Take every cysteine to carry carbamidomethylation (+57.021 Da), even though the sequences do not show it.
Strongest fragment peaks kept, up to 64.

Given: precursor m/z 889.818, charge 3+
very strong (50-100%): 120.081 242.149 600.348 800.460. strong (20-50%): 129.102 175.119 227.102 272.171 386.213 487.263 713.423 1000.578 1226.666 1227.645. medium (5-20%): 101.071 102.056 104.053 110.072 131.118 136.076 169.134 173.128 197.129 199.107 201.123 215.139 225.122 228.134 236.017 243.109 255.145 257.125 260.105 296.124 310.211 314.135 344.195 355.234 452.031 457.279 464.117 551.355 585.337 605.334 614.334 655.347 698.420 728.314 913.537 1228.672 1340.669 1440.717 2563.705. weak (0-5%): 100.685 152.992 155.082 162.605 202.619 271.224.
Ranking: {"LQLPVFLQQMQNPESLSILTNPR with an M+1 precursor": 0.90}
Elemental formula: C119H196N32O35S | Calculated mass: 2665.4262 Da | Bonds covered: 14 of 22 | Source protein: Ubiquilin-4 (UBQLN4, Q9NRR5) | Taxon: Homo sapiens | Order not fixed by the main ion series: L1-Q2, P4-V5, L7-N12, P13-E14
Peak labels:
- b2, 242.149
- y5, 600.348
- y7, 800.460
- immonium F, 120.081
- y2, 272.171
- y4, 487.263
- y11, 1226.666
- y9, 1000.578
- y1, 175.119
- internal PE, 227.102
- y3, 386.213
- y6, 713.423
- internal PVFLQ, 585.337
- b3, 355.234
- internal PV, 197.129
- b6, 698.420
- immonium Q, 101.071
- internal SL, 201.123
- internal PES-H2O, 296.124
- internal PES, 314.135
- y11-NH3 2+, 605.334
- y8, 913.537
- internal QM, 260.105
- internal PVF, 344.195
- b5, 551.355
- internal QN, 243.109
- y2-NH3, 255.145
- y8 2+, 457.279
- internal PV-CO, 169.134
- b2-NH3, 225.122
- internal LT, 215.139
- internal LPV, 310.211
- internal SL-CO, 173.128
- immonium M, 104.053
- internal QQ, 257.125
- internal PE-CO, 199.107
- immonium E, 102.056

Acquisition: Biological source: Homo sapiens. Experimental condition: strain: primary erythroid progenitor (CFU-E) cells; material: whole cell lysate; clinical group: healthy donor; treatment: unstimulated, growth factor deprived; method: label-free LC-MS/MS, Q Exactive. Enzyme used for proteolysis: trypsin. MS/MS fragmentation: HCD.